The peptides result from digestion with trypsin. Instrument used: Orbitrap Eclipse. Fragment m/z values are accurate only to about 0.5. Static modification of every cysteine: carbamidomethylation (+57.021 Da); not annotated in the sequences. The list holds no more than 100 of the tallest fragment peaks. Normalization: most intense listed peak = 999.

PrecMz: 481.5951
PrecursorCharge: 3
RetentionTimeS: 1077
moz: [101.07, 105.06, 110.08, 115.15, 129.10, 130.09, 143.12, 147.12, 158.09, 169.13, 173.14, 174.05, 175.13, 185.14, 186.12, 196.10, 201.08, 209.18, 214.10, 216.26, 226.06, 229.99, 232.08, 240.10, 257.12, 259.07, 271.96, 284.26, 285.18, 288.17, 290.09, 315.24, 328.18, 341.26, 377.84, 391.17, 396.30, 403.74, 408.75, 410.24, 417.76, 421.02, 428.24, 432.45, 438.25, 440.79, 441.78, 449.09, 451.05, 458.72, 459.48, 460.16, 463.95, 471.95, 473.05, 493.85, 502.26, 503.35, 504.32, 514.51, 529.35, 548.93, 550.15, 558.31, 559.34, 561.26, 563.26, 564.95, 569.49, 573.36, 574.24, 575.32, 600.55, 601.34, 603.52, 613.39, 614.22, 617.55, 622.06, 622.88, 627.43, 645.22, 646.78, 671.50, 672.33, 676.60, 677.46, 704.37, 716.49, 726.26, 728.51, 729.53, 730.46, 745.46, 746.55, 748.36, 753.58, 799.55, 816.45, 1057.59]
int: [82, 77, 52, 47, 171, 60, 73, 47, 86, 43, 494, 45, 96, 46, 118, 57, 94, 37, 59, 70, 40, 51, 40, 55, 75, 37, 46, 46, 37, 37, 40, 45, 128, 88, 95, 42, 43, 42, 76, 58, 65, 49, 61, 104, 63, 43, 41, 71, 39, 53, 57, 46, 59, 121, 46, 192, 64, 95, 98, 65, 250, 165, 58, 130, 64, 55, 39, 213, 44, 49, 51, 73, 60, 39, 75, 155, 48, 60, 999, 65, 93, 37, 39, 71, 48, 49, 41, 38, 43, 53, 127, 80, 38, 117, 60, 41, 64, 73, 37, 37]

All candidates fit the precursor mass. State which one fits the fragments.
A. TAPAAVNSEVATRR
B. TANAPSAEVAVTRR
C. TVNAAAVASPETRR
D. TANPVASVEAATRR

Option: C; peptide: TVNAAAVASPETRR. Matched ions (b and y): 7 for A, 7 for B, 17 for C and 8 for D.

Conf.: confident, 99%
Assignments:
101.07: b2^2
158.09: y1-17 or b3^2
173.14: a2
175.13: y1
201.08: b2
315.24: b3
408.75: y7^2
432.45: y3
493.85: y9^2
529.35: y10^2
564.95: y11^2
622.06: y12^2
627.43: b7
671.50: y13^2
728.51: y6-17
745.46: y6
746.55: y6+i
816.45: y7
1057.59: y10